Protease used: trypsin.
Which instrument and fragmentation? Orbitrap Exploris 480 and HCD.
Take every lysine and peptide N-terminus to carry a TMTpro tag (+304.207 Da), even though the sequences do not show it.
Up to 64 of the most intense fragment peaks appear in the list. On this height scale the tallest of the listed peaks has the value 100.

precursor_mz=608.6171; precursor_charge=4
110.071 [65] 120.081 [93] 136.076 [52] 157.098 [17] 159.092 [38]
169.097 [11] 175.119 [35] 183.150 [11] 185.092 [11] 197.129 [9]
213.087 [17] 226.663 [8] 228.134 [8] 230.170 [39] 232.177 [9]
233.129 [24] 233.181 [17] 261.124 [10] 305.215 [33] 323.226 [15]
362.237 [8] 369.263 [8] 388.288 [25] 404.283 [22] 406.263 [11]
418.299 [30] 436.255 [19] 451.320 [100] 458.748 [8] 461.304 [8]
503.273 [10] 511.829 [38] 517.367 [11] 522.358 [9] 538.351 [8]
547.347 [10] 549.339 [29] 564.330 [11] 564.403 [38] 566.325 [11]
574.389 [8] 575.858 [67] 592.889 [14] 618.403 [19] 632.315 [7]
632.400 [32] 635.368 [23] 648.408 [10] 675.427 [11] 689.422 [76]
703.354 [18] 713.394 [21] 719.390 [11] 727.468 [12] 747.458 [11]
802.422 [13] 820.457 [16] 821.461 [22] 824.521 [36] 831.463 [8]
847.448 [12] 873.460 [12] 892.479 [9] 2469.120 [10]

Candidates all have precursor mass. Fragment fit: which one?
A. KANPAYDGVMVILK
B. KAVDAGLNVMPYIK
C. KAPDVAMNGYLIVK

B; KAVDAGLNVMPYIK.

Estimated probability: 99%
Marked peaks: [(136.076, "Imm-Y"), (305.215, "whole tag"), (369.263, "b1(2+)"), (451.320, "y1"), (511.829, "b4(2+)"), (547.347, "b5(2+)"), (564.403, "y2"), (575.858, "b6(2+)"), (632.400, "b7(2+)"), (689.422, "b8(2+)"), (727.468, "y3"), (824.521, "y4")]